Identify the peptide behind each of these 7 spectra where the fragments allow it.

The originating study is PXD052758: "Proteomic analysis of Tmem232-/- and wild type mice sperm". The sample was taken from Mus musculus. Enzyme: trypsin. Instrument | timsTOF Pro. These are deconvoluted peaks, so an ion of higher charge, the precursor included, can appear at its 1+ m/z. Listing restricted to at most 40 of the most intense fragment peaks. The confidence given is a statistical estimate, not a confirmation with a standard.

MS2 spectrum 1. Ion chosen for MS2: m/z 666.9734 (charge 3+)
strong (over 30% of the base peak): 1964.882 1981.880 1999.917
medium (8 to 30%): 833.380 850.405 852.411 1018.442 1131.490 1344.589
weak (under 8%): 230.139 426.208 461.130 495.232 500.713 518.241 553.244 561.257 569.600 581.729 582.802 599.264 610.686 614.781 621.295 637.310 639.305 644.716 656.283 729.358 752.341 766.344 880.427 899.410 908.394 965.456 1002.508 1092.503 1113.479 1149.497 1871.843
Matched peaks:
- y5, 639.305
- y7 +PN, 850.405
- y9 +QN, 1092.503
- y11 +N[Deamidated]H, 1344.589
- b8²⁺, 518.241
- b9 +N, 1149.497
- y5-H2O, 621.295
- y7-NH3, 833.380
- b5-H2O, 637.310
- b6-H2O, 752.341
- b8-NH3, 1018.442
- b9-H2O, 1131.490
- b10-H2O²⁺, 614.781
Candidate: QFEHLN[Deamidated]HQNPNTFESR
ID confidence: highly likely
PTMs: deamidation on N6
Precursor mass error: +0.2 ppm
Neutral mass: 1997.898 Da

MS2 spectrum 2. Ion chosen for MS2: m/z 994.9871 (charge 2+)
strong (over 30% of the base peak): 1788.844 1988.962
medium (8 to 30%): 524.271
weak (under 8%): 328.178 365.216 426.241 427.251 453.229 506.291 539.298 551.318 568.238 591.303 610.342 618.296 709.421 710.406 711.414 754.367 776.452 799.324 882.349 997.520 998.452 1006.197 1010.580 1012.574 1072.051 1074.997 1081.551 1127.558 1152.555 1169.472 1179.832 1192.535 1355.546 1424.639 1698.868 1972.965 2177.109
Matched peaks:
- y3 +FAK, 365.216
- y10, 1192.535
- y16, 1788.844
- b6-H2O, 551.318
- precursor, 1988.962
Candidate: SLPASLVEPDFVMTDFAK with a sodium ion in place of a proton (+21.982 Da) (unlocalised)
ID confidence: about even
Neutral mass: 1987.960 Da

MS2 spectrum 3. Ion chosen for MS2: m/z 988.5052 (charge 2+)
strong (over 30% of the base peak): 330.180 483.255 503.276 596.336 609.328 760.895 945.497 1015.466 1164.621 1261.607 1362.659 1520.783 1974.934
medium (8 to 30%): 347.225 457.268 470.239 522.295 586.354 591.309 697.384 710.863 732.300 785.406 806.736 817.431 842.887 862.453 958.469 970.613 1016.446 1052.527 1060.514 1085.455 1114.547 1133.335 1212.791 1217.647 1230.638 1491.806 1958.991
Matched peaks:
- y3 +LSK, 347.225
- y5 +FD, 609.328
- y8 +NEY, 1015.466
- y9 +V, 1114.547
- y10 +F, 1261.607
- y11 +T, 1362.659
- b9, 862.453
- y5-H2O, 591.309
- b6-H2O, 483.255
- b7-H2O, 596.336
- b8-H2O, 697.384
Candidate: TLTGGALTFVNEYFDLSK
ID confidence: highly likely
PTMs: none
Precursor mass error: +1.0 ppm
Neutral mass: 1974.996 Da

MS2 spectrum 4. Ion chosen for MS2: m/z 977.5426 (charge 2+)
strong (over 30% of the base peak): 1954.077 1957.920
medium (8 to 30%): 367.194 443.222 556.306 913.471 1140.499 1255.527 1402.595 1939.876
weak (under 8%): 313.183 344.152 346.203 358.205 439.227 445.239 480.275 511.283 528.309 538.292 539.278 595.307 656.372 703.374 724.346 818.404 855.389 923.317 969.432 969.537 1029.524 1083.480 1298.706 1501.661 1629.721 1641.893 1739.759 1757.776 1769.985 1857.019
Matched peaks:
- y3 +PNK, 358.205
- y4 +S, 445.239
- y11, 1029.524
- y14 +GVL, 1298.706
- y17 +PFV, 1641.893
- y18 +K, 1769.985
- y19 +S, 1857.019
- b3 +PSK, 313.183
- b6 +PFV, 656.372
- precursor, 1954.077
Candidate: PSKPFVGVLSAGINAASPNK
ID confidence: highly likely
PTMs: none
Precursor mass error: +1.2 ppm
Neutral mass: 1953.071 Da

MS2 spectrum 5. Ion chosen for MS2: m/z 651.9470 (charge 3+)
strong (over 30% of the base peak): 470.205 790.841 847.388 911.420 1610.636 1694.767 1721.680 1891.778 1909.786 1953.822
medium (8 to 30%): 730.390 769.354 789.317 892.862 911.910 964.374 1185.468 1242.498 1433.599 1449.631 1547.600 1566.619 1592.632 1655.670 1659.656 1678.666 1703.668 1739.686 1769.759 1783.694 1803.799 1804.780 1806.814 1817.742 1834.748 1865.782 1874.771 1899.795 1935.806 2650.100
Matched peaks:
- y6, 730.390
- y11, 1449.631
- y12²⁺ +M, 790.841
- y13²⁺ +I, 847.388
- y14²⁺ +Q[Deamidated], 911.910
- y14-H2O, 1804.780
- b12-NH3²⁺, 789.317
Candidate: MQ[Deamidated]IMC[Carbamidomethyl]C[Carbamidomethyl]RNEPLC[Carbamidomethyl]NKV
ID confidence: about even
Close rivals: MQIMC[Carbamidomethyl]C[Carbamidomethyl]RNEPLC[Carbamidomethyl]NKV selected as M+1 (less likely)
Neutral mass: 1952.819 Da

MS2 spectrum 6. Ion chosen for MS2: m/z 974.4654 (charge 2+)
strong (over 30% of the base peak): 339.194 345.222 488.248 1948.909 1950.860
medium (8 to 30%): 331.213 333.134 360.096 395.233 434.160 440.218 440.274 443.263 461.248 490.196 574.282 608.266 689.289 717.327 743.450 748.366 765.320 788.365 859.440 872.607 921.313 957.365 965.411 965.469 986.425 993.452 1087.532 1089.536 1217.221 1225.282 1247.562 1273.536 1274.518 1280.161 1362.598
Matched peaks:
- y3 +LGR, 345.222
- y7, 743.450
- y10 +NDD, 1087.532
- y11 +C[Carbamidomethyl], 1247.562
- b5, 488.248
- precursor-H2O²⁺, 965.469
Candidate: VVSAMVNC[Carbamidomethyl]NDDQ[Deamidated]GVLLGR
ID confidence: more likely than not
Close rivals: VVSAMVNC[Carbamidomethyl]N[Deamidated]DDQGVLLGR (less likely)
Neutral mass: 1946.916 Da

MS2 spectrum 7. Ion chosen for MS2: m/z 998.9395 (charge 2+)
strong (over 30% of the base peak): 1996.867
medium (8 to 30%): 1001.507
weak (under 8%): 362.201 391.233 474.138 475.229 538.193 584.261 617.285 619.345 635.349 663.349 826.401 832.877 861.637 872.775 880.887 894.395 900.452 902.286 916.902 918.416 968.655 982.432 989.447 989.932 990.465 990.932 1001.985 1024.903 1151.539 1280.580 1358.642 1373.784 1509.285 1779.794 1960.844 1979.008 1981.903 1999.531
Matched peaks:
- y3 +FPK, 391.233
- y5 +EV, 619.345
- y7 +DC[Carbamidomethyl], 894.395
- y10 +GLS, 1151.539
- y11 +E, 1280.580
- y15²⁺, 832.877
- y16-H2O²⁺, 880.887
- precursor-H2O²⁺, 989.932
- precursor, 1996.867
Candidate: W[Dioxidation]NSPAEEGLSDC[Carbamidomethyl]EVFPK
ID confidence: about even
Neutral mass: 1995.864 Da